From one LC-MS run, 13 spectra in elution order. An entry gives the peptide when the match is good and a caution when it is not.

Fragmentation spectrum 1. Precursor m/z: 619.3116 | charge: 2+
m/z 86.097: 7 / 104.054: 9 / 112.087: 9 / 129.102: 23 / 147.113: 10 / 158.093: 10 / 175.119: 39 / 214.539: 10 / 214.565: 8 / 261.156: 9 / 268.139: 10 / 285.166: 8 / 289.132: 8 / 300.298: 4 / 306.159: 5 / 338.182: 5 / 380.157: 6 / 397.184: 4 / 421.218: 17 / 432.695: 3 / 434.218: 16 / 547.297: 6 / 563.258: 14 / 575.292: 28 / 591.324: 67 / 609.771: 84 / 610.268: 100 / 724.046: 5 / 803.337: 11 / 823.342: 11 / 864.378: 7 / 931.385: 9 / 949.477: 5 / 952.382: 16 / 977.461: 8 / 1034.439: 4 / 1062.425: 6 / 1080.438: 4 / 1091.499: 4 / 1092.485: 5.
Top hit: YGRETEQLNK [90%]
Mods: none; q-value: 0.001
Ions assigned:
147.113: y1
261.156: y2
864.378: b7
432.695: b7²⁺
977.461: b8
1091.499: b9
129.102: y1-H2O
86.097: L/I immonium
112.087: R-NH3 immonium
Probable co-eluting peptide: QREMEEQMR/2 at m/z 618.78, with y1 175.119, b2 285.166, y2 306.159, y3 434.218, y4 563.258, b6 803.337, y6 823.342, b7 931.385, y7 952.382, b8 1062.425

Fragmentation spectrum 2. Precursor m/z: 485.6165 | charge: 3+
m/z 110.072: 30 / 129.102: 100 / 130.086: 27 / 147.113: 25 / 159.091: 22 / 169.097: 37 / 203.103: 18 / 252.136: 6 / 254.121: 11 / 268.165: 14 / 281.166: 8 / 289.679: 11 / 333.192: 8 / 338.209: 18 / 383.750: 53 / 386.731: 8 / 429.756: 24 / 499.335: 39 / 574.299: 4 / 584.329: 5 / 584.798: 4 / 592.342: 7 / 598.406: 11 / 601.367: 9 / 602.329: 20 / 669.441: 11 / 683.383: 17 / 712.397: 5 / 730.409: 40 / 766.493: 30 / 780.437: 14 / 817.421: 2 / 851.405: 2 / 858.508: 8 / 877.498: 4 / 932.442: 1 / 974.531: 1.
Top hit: RRPAPPPPSVQPR [90%]
Mods: none; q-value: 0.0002
Ions assigned:
683.383: y6
780.437: y7
877.498: y8
974.531: y9
289.679: b5²⁺
338.209: b6²⁺
386.731: b7²⁺
592.342: b11²⁺
333.192: y6-H2O²⁺
281.166: b5-NH3²⁺
Probable co-eluting peptide: TTPAVPVRK/2 at m/z 484.80, with y1 147.113, b2 203.103, y4 499.335, y5 598.406, y6 669.441, y7 766.493

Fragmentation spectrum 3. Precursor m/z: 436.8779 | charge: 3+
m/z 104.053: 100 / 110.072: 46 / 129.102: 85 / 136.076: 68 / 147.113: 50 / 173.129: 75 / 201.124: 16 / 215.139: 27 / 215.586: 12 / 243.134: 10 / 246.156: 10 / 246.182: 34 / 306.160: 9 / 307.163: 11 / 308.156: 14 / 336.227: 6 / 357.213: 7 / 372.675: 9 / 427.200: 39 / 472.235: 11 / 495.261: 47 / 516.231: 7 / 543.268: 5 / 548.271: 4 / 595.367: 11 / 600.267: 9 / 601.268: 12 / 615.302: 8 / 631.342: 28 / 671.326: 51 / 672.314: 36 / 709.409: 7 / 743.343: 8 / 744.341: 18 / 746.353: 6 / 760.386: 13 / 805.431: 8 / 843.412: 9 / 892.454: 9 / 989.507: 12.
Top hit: MGMPSGHHVEVK [90%]
Mods: none; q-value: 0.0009
Ions assigned:
147.113: y1
246.182: y2
805.431: y7
892.454: y8
989.507: y9
495.261: y9²⁺
129.102: y1-H2O
357.213: y3-H2O
516.231: int. PSGHH
615.302: int. PSGHHV
104.053: M immonium
110.072: H immonium

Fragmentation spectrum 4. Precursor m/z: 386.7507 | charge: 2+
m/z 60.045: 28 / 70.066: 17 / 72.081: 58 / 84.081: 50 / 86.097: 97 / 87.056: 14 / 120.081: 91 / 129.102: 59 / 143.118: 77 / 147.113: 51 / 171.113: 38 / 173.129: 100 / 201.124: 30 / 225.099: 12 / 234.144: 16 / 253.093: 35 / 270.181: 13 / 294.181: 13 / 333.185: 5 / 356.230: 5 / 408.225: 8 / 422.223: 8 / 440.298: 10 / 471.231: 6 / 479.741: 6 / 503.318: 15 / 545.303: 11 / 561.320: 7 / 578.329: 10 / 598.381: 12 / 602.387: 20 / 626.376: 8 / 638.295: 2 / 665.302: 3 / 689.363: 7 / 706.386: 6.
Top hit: AVVGIVSK [95%]
Mods: none; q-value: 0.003
Ions assigned:
147.113: y1
234.144: y2
503.318: y5
602.387: y6
171.113: b2
270.181: b3
129.102: y1-H2O
143.118: a2
60.045: S immonium
72.081: V immonium
84.081: K-NH3 immonium
86.097: L/I immonium

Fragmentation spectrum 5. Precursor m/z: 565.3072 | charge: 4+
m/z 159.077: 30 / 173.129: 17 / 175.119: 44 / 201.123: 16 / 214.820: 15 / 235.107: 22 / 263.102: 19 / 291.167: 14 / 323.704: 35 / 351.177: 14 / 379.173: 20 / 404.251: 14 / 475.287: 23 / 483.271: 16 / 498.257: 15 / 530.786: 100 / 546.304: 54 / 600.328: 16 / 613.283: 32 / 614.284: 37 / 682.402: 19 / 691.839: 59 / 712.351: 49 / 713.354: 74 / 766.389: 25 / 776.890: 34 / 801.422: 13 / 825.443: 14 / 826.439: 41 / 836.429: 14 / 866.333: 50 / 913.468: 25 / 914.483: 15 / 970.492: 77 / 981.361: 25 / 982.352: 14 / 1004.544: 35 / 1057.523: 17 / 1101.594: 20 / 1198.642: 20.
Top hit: RPSAAAKPSGHPPPGDFIALGSK [90%]
Mods: none; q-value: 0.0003
Ions assigned:
291.167: y3
404.251: y4
475.287: y5
1004.544: y10
1101.594: y11
1198.642: y12
483.271: b5
682.402: b7
530.786: b11²⁺
379.173: int. PSGH

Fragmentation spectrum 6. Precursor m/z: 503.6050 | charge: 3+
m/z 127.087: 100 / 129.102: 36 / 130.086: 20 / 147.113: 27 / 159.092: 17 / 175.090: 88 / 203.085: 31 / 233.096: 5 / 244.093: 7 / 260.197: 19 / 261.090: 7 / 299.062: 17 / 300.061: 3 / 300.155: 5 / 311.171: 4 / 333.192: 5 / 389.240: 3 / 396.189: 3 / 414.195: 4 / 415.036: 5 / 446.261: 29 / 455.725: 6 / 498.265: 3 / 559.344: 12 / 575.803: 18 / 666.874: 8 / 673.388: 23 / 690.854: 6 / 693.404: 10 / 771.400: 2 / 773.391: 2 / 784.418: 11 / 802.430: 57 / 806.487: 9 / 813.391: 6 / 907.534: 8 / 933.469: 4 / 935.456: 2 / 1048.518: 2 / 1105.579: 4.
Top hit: KFQPDRYQIWK [90%]
Mods: none; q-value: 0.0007
Ions assigned:
147.113: y1
333.192: y2
1105.579: y8
690.854: y10²⁺
129.102: y1-H2O
130.086: y1-NH3
159.092: W immonium
Probable co-eluting peptide: AMENIGELK/2 at m/z 502.76, with b2 203.085, y2 260.197, y3 389.240, y4 446.261, y5 559.344, y6 673.388, y7 802.430, y8 933.469

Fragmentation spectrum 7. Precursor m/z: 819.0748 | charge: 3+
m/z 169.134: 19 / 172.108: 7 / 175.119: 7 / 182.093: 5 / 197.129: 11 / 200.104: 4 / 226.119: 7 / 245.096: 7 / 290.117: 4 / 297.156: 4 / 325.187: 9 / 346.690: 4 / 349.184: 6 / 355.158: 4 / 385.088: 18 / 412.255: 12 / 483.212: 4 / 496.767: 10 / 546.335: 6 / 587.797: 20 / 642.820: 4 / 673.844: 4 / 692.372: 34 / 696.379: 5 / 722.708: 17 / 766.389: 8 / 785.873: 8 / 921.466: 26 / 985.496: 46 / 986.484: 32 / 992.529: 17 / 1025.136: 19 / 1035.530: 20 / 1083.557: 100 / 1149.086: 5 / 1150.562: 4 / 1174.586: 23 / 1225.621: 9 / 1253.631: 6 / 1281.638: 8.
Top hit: SAMPVQQARP(+15.99)AQPQEQPFVSSR [90%]
Mods: oxidation on P10
Ions assigned:
175.119: y1
349.184: y3
692.372: y6
346.690: y6²⁺
1174.586: y10
587.797: y10²⁺
921.466: y16²⁺
985.496: y17²⁺
1083.557: y19²⁺
722.708: y19³⁺
1149.086: y20²⁺
766.389: y20³⁺
290.117: b3
1281.638: b12
642.820: y11-H2O²⁺
169.134: int. PV-CO
172.108: int. QA-CO
197.129: int. PV
200.104: int. QA
226.119: int. QP
297.156: int. AQP
325.187: int. PVQ

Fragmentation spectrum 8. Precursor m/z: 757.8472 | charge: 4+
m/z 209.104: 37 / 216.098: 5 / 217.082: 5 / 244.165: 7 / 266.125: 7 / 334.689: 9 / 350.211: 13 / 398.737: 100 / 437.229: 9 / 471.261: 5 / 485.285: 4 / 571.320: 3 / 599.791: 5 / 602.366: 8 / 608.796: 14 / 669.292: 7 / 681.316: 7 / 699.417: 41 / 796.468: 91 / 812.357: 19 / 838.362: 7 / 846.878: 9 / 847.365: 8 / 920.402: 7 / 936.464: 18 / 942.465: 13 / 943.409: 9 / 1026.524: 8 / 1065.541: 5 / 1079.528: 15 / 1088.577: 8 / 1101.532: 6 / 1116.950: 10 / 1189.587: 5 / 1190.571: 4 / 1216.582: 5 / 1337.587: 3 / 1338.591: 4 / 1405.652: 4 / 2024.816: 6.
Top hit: AHGGPNFMMHSGISQASEYDDPPGLREK [90%]
Mods: none; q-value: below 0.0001
Ions assigned:
602.366: y5
699.417: y6
350.211: y6²⁺
796.468: y7
398.737: y7²⁺
1026.524: y9
1189.587: y10
1405.652: y12
209.104: b2
266.125: b3
681.316: b7
812.357: b8
1337.587: b13
669.292: b13²⁺
920.402: b18²⁺
1116.950: b21²⁺
846.878: b17-H2O²⁺
847.365: b17-NH3²⁺
216.098: int. SQ
217.082: int. SE
1338.591: b13+i

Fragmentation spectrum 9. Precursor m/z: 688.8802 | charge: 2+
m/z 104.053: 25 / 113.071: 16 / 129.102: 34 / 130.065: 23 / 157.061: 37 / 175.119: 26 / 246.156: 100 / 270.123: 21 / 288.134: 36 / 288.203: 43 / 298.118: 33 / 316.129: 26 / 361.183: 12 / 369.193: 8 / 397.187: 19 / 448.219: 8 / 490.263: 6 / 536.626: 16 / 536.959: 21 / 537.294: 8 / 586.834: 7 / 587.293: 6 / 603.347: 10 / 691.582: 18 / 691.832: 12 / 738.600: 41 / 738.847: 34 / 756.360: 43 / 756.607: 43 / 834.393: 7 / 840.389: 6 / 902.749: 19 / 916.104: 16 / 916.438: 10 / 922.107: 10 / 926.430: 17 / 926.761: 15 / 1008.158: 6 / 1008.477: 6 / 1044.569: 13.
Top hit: FGKDNVILSDIR [90%]
Mods: none; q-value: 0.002
Ions assigned:
175.119: y1
288.203: y2
490.263: y4
603.347: y5
1044.569: y9
586.834: y10²⁺
448.219: b4

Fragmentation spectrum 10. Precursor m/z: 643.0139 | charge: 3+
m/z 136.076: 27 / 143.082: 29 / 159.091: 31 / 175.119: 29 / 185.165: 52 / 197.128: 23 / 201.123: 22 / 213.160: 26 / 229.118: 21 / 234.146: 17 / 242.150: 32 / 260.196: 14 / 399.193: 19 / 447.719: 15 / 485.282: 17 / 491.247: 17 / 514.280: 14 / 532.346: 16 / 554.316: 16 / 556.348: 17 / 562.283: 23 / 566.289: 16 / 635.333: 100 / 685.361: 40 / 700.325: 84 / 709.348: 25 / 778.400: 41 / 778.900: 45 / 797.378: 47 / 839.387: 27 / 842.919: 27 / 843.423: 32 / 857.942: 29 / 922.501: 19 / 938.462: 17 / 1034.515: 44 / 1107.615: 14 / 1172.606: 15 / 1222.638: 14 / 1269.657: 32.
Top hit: VLTSGSLPPEKSGEIWAR [60%]
Ions assigned:
175.119: y1
1172.606: y10
1269.657: y11
635.333: y11²⁺
857.942: y16²⁺
213.160: b2
185.165: a2
159.091: W immonium
Probable co-eluting peptide: AAVEWFDGKDFQGSKLK/3 at m/z 642.66, with b2 143.082, b3 242.150, y2 260.196, y5 532.346, y8 922.501, y10 1107.615, y11 1222.638

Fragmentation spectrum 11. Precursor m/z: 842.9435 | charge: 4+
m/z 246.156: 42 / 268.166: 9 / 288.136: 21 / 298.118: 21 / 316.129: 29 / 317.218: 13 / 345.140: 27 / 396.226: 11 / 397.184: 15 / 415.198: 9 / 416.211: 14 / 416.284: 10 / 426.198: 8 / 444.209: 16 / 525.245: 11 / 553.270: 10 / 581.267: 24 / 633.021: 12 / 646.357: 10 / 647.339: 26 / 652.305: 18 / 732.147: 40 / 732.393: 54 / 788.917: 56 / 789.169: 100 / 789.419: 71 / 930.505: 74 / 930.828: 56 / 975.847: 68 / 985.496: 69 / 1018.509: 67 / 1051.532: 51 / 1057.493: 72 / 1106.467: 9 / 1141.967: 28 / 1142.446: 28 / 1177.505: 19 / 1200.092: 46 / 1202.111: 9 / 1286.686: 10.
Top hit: TDAGVHALSNAAHLDIQRRPGQSPFSPEVVAK [60%]
Ions assigned:
317.218: y3
416.284: y4
975.847: y27³⁺
788.917: y30⁴⁺
345.140: b4
444.209: b5
581.267: b6
652.305: b7
426.198: b5-H2O
416.211: a5
553.270: a6
789.169: y30⁴⁺+i
789.419: y30⁴⁺+2i

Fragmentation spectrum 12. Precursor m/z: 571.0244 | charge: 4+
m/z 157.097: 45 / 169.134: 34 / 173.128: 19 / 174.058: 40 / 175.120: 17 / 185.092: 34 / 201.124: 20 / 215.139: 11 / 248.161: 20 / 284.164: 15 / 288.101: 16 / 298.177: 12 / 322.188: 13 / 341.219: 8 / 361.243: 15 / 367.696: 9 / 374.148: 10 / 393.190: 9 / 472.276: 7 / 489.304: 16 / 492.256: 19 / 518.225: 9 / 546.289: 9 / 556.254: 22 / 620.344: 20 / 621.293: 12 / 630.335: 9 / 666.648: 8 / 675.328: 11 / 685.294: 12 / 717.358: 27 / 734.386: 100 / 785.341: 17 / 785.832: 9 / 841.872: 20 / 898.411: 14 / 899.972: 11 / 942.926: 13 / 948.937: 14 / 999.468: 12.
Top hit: SPVTTLLECM(+15.99)HKLGNSCEFR [90%]
Mods: oxidation on M10; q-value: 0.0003
Ions assigned:
175.120: y1
322.188: y2
785.341: y13²⁺
841.872: y14²⁺
898.411: y15²⁺
948.937: y16²⁺
999.468: y17²⁺
666.648: y17³⁺
185.092: b2
284.164: b3
157.097: a2
298.177: int. PVT

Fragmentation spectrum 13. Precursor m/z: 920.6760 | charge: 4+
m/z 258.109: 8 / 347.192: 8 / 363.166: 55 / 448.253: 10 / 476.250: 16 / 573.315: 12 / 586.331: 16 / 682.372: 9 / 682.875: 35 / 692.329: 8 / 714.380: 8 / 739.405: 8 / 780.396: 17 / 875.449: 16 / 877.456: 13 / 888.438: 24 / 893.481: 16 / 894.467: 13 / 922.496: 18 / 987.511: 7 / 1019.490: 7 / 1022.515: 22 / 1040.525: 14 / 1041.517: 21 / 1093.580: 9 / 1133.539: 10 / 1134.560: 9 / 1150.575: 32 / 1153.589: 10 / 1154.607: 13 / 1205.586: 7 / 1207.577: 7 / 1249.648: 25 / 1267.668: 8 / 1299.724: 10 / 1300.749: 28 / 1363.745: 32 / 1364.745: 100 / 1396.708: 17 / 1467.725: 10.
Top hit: HAQGGMWYGVDINNENIADNFQAFVWEPAMVR [60%]
Ions assigned:
573.315: y5
888.438: y7
987.511: y8
1134.560: y9

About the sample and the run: Origin (species): Mus musculus. The protein sample was treated with trypsin for digestion. The instrument in this experiment was Q Exactive HF-X; ions were fragmented by HCD.